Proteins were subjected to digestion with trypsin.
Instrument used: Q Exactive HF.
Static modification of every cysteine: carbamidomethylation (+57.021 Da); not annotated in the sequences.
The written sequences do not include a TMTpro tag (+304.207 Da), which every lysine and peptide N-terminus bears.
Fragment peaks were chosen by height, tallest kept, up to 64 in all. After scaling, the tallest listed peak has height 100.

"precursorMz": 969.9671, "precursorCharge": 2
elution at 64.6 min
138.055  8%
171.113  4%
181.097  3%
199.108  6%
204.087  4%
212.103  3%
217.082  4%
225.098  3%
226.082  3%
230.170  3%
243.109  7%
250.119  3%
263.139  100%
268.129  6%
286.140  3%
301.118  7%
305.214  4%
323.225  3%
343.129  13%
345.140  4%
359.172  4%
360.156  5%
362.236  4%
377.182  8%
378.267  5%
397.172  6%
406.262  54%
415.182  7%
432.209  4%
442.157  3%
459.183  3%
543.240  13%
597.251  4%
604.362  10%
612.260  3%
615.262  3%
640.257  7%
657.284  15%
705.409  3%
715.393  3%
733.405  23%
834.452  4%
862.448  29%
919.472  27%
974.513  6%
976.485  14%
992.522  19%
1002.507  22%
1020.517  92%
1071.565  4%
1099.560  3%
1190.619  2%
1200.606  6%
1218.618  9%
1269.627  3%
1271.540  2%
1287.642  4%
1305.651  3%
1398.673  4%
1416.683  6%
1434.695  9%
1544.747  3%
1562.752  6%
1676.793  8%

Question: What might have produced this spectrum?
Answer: TPTEEGTPTSEQNPF - 99%

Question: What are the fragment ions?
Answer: 171.113 [internal PT-CO] | 181.097 [internal PT-H2O] | 199.108 [internal PT] | 212.103 [internal NP] | 217.082 [internal SE] | 243.109 [internal QN] | 263.139 [y2] | 268.129 [internal PTS-H2O] | 286.140 [internal PTS] | 305.214 [cleaved tag] | 345.140 [internal SEQ] | 359.172 [y3-H2O] | 360.156 [y3-NH3] | 377.182 [y3] | 378.267 [a1] | 406.262 [b1] | 415.182 [internal PTSE] | 459.183 [internal SEQN] | 543.240 [internal PTSEQ] | 604.362 [b3] | 615.262 [internal PTEEGT] | 657.284 [internal PTSEQN] | 705.409 [a4] | 715.393 [b4-H2O] | 733.405 [b4] | 834.452 [a5] | 862.448 [b5] | 919.472 [b6] | 992.522 [a7] | 1002.507 [b7-H2O] | 1020.517 [b7] | 1099.560 [b8-H2O] | 1190.619 [a9] | 1200.606 [b9-H2O] | 1218.618 [b9] | 1287.642 [b10-H2O] | 1305.651 [b10] | 1416.683 [b11-H2O] | 1434.695 [b11] | 1544.747 [b12-H2O] | 1562.752 [b12] | 1676.793 [b13]

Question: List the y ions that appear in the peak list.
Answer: y2 and y3.

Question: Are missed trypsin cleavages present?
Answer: Missed sites: 0.